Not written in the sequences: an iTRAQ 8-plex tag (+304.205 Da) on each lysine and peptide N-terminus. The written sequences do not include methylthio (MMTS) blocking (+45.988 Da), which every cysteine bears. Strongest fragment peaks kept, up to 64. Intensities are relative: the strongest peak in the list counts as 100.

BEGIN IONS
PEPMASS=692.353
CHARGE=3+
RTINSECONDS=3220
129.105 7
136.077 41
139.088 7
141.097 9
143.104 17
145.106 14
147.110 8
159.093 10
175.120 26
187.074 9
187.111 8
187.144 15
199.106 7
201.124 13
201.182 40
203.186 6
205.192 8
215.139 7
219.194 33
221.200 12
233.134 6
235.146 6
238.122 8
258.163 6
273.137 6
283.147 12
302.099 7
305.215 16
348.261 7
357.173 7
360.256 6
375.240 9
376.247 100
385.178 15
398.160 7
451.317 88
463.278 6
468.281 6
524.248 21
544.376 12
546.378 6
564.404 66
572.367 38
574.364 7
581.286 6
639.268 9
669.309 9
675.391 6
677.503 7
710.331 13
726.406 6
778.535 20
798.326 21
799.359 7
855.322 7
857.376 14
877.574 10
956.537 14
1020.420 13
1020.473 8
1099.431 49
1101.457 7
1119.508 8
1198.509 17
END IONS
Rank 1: APVPTGEVYFADSFDR, strong, 90%
Modifications: only the fixed ones
Elemental formula: C88[13C]7H139N22[15N]O29
Share of listed intensity explained: 29%
Cleavages seen: 7 of 15
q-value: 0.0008
Source protein: Calnexin (CANX, P27824)
Marked peaks: y1 = 175.12; y4 = 524.25; y5 = 639.27; y7 = 857.38; y9 = 1119.51; b1 = 376.25; b3 = 572.37; b7 = 956.54; a1 = 348.26; a3 = 544.38; Y immonium = 136.08

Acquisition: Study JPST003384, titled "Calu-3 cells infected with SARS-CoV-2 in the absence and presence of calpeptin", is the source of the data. The origin of the sample is Homo sapiens. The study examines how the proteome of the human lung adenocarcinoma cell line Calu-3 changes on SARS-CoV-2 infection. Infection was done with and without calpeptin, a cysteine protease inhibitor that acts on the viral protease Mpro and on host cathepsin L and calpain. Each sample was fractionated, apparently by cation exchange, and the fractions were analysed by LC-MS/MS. Experimental condition: strain: Calu-3; material: cells. Protease for the digest: trypsin. MS/MS acquired on TripleTOF 5600.